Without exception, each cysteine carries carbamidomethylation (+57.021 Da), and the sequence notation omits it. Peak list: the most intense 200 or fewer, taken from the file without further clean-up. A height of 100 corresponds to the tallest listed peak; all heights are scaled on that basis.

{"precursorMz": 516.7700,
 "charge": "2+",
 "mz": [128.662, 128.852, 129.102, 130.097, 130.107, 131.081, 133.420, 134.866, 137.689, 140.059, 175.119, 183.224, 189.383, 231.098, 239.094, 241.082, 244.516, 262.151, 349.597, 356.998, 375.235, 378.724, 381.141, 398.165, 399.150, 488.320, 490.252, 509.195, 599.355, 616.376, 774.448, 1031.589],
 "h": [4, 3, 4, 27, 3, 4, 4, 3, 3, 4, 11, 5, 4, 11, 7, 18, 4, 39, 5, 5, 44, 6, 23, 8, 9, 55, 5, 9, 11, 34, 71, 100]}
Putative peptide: EEGTQLLSR
Confidence: 0.99
Modifications: none
Error: +0.7 ppm
Bond coverage: 6 of 8
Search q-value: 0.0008
Neutral mass: 1031.525 Da
Stretches of unproven order: G3-T4
Peak identities: 175.119 is y1+ +R | 262.151 is y2+ +S | 375.235 is y3+ +L | 488.320 is y4+ +L | 616.376 is y5+ +Q | 774.448 is y7+ +GT | 599.355 is y5-NH3+ | 378.724 is y7-H2O++ | 241.082 is b2-H2O+ | 399.150 is b4-H2O+ | 231.098 is a2+

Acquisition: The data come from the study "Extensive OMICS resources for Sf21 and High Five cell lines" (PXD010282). Species in the dataset: Spodoptera frugiperda and Trichoplusia ni. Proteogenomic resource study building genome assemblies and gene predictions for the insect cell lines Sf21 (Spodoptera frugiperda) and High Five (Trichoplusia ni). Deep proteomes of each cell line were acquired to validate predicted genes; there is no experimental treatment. Proteolytic enzyme: trypsin. Where isotope peaks gave a fragment's charge, it was converted to its singly charged m/z.